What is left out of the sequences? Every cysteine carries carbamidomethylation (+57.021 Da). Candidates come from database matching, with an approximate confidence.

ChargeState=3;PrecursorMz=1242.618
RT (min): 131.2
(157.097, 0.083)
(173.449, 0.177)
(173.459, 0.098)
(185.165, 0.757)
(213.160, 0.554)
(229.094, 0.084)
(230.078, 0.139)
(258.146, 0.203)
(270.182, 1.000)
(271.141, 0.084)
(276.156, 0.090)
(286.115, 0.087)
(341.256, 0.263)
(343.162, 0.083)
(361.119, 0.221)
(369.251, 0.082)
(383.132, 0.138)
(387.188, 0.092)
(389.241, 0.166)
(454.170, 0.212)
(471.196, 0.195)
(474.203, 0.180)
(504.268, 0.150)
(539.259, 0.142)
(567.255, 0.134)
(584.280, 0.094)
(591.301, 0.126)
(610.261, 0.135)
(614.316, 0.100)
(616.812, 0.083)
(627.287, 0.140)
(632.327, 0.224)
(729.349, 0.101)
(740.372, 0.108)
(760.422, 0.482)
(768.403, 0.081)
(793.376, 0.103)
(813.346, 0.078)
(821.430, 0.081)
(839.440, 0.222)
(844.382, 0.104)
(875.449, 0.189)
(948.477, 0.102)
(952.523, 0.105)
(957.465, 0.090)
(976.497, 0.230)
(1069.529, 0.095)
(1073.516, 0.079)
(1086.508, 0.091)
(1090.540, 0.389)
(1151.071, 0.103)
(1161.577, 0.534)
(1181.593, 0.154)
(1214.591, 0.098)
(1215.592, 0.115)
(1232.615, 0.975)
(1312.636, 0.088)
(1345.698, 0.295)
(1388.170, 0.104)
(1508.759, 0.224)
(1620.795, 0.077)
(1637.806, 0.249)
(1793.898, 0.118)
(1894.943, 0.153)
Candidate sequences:
#1 VIGVGGGGGNAINDMLYSGVTGVEYIAANTDKQDLEK (prob. 0.99)
Molecular formula: C160H257N43O57S
Matched intensity: 79%
Bond coverage: 25 of 36
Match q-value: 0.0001
From protein: Cell division protein FtsZ (ftsZ, D5RBA6)
Species: Fusobacterium nucleatum
Order taken from the database: V1-I2, G5-N10, N13-D14, S18-V20, G22-V23, E36-K37
Interpreted peaks:
- 157.097: int. GV
- 185.165: a2+
- 213.160: b2+
- 229.094: int. GGN
- 230.078: int. ND
- 258.146: y2-H2O+
- 270.182: b3+
- 271.141: int. GVGG
- 276.156: y2+
- 286.115: int. GGGN
- 341.256: a4+
- 343.162: int. IND
- 361.119: int. NDM
- 369.251: b4+
- 387.188: int. TGVE
- 389.241: y3+
- 474.203: int. INDM
- 504.268: y4+
- 614.316: y5-H2O+
- 616.812: y11++
- 632.327: y5+
- 760.422: y6+
- 768.403: b10+
- 821.430: b11-H2O+
- 839.440: b11+
- 875.449: y7+
- 952.523: b12+
- 976.497: y8+
- 1069.529: y20++
- 1073.516: y9-NH3+
- 1090.540: y9+
- 1151.071: y21++
- 1161.577: y10+
- 1181.593: b14+
- 1215.592: y11-NH3+
- 1232.615: y11+
- 1312.636: b15+
- 1345.698: y12+
- 1508.759: y13+
- 1637.806: y14+
- 1793.898: y16+
- 1894.943: y17+

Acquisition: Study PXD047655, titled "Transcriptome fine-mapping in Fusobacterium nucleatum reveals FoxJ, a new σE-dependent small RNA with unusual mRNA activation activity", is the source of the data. Organism(s): Fusobacterium nucleatum subsp. nucleatum ATCC 23726. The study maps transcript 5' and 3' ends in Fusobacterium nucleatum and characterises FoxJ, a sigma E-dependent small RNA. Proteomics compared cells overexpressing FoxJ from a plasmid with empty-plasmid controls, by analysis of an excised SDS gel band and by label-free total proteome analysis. Recorded for this sample: strain: ATCC 23726; material: cells; genome: NZ_CP028109.1. Proteolysis: trypsin. The measurements used Orbitrap Fusion as the mass spectrometer and HCD for fragmentation.